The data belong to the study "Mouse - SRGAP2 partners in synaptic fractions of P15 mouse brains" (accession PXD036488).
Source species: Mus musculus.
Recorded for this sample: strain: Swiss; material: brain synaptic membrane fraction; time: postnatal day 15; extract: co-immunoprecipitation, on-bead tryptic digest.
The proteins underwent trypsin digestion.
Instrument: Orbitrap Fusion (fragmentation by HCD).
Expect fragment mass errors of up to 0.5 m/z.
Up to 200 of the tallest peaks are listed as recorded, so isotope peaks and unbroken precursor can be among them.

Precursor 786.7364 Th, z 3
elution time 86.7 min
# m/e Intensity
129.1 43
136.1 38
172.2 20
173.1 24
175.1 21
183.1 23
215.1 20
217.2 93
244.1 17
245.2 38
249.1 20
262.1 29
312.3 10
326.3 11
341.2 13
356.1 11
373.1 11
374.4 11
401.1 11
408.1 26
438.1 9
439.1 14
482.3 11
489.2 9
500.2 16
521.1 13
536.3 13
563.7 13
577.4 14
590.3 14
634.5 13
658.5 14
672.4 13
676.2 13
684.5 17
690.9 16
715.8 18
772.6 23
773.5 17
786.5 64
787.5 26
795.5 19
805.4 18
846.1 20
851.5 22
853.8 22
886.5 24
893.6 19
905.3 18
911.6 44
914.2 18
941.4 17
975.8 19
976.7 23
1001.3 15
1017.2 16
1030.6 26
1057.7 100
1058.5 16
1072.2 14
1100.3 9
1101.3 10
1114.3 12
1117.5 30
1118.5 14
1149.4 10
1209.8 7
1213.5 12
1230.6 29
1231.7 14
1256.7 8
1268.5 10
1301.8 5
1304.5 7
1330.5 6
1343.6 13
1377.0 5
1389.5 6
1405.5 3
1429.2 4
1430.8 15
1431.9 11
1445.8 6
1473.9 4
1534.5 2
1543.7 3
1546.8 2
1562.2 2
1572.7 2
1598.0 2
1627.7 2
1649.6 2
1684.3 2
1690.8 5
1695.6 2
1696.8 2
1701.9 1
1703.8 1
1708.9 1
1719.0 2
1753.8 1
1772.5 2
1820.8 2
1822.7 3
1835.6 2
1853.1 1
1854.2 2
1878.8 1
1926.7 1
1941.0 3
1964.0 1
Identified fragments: 136.1 = imm. Y, 175.1 = y_1, 217.2 = a_2, 244.1 = y_2-18, 245.2 = b_2, 262.1 = y_2, 408.1 = b_3, 577.4 = y_5, 672.4 = y_12^2, 676.2 = y_6, 715.8 = y_13^2, 772.6 = y_14^2, 805.4 = y_7, 853.8 = y_15^2, 911.6 = y_16^2, 1030.6 = y_9, 1057.7 = y_18^2, 1114.3 = y_19^2, 1117.5 = y_10, 1118.5 = y_10 13C, 1230.6 = y_11, 1231.7 = y_11 13C, 1343.6 = y_12, 1430.8 = y_13, 1431.9 = y_13 13C, 1543.7 = y_14
Matches:
1. MIYEDYISILSPKEVSLDSR (confidence 0.99)
PTMs: none | Molecular formula: C105H168N24O35S | Precursor mass error: +2.1 ppm | Bond coverage: 16 of 19 | Protein: Regulator of G-protein signaling 17 (Rgs17, Q9QZB0) | Taxon: Mus musculus